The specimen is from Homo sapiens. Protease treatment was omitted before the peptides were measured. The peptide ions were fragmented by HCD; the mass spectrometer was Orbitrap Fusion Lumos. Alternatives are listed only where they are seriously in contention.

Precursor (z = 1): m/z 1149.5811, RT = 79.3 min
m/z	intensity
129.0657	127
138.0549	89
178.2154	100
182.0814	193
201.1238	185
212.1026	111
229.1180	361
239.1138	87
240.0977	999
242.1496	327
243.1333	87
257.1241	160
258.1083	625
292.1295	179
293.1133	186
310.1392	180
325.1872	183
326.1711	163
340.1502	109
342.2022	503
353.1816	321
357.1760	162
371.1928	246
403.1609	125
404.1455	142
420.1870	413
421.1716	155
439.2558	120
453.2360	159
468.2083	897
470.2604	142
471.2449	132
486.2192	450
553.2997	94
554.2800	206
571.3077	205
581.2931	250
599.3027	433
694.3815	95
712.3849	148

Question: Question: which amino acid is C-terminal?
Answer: Y, tyrosine.

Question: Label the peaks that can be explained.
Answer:
182.0814: y1 +Y
310.1392: y2 +Q
258.1083: b2 +EQ
371.1928: b3 +I
486.2192: b4 +D
599.3027: b5 +L
712.3849: b6 +L
292.1295: y2-H2O
420.1870: y3-H2O
468.2083: b4-H2O
581.2931: b5-H2O
694.3815: b6-H2O
571.3077: a5
342.2022: int IDL
357.1760: int QID
470.2604: int QIDL

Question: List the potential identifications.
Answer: EQIDLLQQY
Chance of being right: 99%

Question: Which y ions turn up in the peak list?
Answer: y1 and y2.

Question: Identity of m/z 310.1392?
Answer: Identity of m/z 310.1392: y2 - the last 2 residues (QY), charge 1+.

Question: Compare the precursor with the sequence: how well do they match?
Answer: The theoretical value, m/z 1149.5786, yields a relative error of +2.1 ppm.

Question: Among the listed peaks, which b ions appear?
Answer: b2, b3, b4, b5 and b6.